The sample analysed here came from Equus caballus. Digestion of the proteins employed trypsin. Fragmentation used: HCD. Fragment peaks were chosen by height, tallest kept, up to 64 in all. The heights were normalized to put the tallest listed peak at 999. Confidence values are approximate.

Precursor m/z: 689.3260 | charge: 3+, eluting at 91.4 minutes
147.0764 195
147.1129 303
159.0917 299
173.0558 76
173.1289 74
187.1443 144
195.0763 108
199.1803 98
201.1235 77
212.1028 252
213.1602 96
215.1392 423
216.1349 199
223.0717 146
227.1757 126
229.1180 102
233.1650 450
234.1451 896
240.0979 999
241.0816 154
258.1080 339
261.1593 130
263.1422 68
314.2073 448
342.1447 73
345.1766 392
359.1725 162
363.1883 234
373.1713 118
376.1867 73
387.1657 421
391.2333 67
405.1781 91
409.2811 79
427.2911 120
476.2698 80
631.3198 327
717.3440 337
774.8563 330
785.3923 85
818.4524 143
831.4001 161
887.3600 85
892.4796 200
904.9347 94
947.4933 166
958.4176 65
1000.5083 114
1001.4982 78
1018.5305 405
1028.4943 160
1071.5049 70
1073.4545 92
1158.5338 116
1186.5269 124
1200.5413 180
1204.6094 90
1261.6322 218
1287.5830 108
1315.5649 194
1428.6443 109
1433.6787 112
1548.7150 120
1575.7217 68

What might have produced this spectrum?
EQFLDGDGWAERWIESK
ID confidence: confident, 99%

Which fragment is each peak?
240.10 = b2-H2O, 234.15 = y2, 233.17 = FL-CO internal, 387.17 = b3-H2O, 1018.53 = y8, 345.18 = y3-H2O, 258.11 = b2, 717.34 = y12++, 774.86 = y13++, 631.32 = y10++, 147.11 = y1, 159.09 = Imm-W, 363.19 = y3, 1261.63 = y10, 216.13 = y2-H2O, 947.49 = y7, 831.40 = y14++, 241.08 = b2-NH3, 818.45 = y6, 261.16 = FL internal, 1548.72 = y13, 1433.68 = y12, 229.12 = LD internal, 904.93 = y15++, 405.18 = b3, 1204.61 = y9, 476.27 = y4, 1001.50 = y8-NH3, 201.12 = LD-CO internal, 173.06 = DG internal, 376.19 = FLD internal

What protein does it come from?
Calreticulin (A0A9L0RBQ7), residues 25 to 41 (not unique: other genes encoding it, 1).

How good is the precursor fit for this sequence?
Error in ppm: +1.0 (calculated m/z 689.3253).

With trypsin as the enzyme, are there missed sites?
Count: 1. Location: after R12.